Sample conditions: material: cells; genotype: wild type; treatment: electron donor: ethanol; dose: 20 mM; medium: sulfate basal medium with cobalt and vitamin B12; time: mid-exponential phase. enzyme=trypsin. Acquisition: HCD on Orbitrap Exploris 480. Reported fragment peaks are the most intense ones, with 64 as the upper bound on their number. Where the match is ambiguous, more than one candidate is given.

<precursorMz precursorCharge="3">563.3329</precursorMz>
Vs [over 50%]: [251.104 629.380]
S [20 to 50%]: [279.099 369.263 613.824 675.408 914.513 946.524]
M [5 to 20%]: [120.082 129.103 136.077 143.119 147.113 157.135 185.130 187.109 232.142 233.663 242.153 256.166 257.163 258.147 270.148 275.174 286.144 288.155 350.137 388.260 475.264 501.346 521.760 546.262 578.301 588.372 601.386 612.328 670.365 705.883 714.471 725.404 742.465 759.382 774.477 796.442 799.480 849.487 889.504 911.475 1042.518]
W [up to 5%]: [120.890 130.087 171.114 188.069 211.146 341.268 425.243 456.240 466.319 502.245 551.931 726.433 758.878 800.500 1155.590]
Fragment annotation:
y1: 147.113
y2: 275.174
y3: 388.260
y4: 501.346
y5: 588.372
y6: 675.408
y7: 774.477
y8: 889.504
y9: 946.524
b3: 369.263
b4: 466.319
b4^2: 233.663
b5: 629.380
b6: 742.465
b7: 799.480
b8: 914.513
y1-H2O: 129.103
y1-NH3: 130.087
y2-H2O: 257.163
y2-NH3: 258.147
a3: 341.268
a5: 601.386
a6: 714.471
internal-LG-CO: 143.119
internal-LG: 171.114
internal-VS: 187.109
internal-IQ: 242.153
internal-SSI-H2O: 270.148
internal-LGD: 286.144
internal-SSI: 288.155
internal-PYLGD: 546.262
immonium Y: 136.077
Hits:
1. RLVPYLGDVSSIIQK 99%
Theoretical neutral mass: 1686.9669 Da
Error: +5.9 ppm
Bond coverage: 12 of 14
Observed mass: 1686.977 Da
Apparently also in the isolation window: DYALAIMDALHKDGR/3 at m/z 563.62, with y2 232.142, b2 279.099, b3 350.137, y4 475.264, y5 612.328, y7 796.442, y8 911.475, y9 1042.518